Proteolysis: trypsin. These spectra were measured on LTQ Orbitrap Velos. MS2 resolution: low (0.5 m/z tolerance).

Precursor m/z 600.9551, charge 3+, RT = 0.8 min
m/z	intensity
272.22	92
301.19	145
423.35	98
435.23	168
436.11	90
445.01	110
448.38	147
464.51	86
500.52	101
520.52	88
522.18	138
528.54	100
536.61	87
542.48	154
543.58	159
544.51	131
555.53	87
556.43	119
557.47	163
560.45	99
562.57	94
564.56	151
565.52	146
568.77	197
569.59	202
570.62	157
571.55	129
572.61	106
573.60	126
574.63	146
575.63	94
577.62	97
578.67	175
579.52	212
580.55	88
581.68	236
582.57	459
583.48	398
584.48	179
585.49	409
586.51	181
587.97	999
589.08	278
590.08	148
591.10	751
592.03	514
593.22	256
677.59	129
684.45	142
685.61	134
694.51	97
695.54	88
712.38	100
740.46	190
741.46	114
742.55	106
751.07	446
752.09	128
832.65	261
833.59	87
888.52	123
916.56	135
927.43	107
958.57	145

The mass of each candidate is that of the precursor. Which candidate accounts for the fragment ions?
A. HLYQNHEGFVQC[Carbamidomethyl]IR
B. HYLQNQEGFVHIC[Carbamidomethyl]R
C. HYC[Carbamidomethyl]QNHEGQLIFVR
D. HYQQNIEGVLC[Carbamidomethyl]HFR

Best fit: B

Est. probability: 99%
Fragment matches: 585.49 = y4, 684.45 = y5, 888.52 = y7, 445.01 = y7^2, 573.60 = y9^2, 694.51 = y11^2, 751.07 = y12^2, 832.65 = y13^2, 301.19 = b2, 677.59 = b11^2, 448.38 = y3 or b7-H2O^2, 586.51 = y4+i